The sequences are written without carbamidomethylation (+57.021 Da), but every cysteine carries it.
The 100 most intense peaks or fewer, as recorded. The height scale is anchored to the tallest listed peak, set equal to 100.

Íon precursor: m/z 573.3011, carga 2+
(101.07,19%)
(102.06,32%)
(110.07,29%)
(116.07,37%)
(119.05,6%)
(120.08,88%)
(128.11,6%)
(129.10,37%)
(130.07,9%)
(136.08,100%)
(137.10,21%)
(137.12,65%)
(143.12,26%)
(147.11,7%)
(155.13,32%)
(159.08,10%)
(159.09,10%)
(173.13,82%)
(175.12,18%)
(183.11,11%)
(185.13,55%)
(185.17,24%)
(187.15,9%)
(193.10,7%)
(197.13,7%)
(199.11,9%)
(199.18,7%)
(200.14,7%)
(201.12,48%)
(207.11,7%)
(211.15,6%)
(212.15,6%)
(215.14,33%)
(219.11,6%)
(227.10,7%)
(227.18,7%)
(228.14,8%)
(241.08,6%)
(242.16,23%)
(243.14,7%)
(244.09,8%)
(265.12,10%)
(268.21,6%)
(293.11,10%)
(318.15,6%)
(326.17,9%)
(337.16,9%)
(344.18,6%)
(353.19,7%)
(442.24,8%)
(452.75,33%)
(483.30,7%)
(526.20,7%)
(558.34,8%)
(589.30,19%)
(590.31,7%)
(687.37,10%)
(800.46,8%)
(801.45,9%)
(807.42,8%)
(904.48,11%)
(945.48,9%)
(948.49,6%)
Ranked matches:
  SLENIFAESK(+8.01), 0.99
Chemical formula: C44[13C]6H80N10[15N]2O18
Intensity explained: 37%
Backbone bonds with an ion: 5 of 9
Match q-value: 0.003
From protein: Kinesin-like protein KIF14 (KIF14, Q15058)
Residues: 1466-1475
Observed mass: 1144.588 Da
Ions assigned: 102.06 immonium E, 120.08 immonium F, 137.12 y1-H2O+, 155.13 y1+, 173.13 a2+, 183.11 b2-H2O+, 201.12 b2+, 242.16 y2+, 353.19 y3-H2O+, 442.24 y4+, 589.30 y5+, 590.31 y5+ isotope, 945.48 y8+

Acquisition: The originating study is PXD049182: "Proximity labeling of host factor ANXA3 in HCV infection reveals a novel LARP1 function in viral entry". Proteins were proteolysed with trypsin. Instrument and fragmentation method: Q Exactive, HCD.